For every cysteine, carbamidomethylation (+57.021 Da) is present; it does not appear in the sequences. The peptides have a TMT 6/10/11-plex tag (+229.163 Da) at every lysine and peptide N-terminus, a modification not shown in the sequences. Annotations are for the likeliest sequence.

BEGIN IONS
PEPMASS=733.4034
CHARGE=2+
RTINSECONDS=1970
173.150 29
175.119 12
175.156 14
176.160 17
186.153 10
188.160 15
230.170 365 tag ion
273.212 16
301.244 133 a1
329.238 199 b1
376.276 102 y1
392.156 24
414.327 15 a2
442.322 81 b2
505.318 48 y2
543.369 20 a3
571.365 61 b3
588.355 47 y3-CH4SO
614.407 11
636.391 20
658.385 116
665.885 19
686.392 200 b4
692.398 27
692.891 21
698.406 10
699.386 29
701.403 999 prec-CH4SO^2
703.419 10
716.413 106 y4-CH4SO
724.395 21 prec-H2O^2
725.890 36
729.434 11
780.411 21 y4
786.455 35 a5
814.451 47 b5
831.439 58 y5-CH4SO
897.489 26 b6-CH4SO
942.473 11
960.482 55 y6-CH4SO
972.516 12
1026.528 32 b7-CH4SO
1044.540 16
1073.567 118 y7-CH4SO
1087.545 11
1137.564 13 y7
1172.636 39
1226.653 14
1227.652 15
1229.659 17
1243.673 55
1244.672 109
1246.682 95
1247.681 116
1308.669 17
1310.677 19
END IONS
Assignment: VLEDQM[Oxidation]EK
Confidence: 99%
Modifications: oxidation on M6; Formula: C57[13C]8H110N12[15N]2O21S; Precursor error: +1.5 ppm; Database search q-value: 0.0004; Species: Rattus norvegicus; Residues the ladder does not order: none

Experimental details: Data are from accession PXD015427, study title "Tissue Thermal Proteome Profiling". The sample was sourced from Rattus norvegicus. Digestion of the proteins employed trypsin. Instrument: Q Exactive (fragmentation by HCD).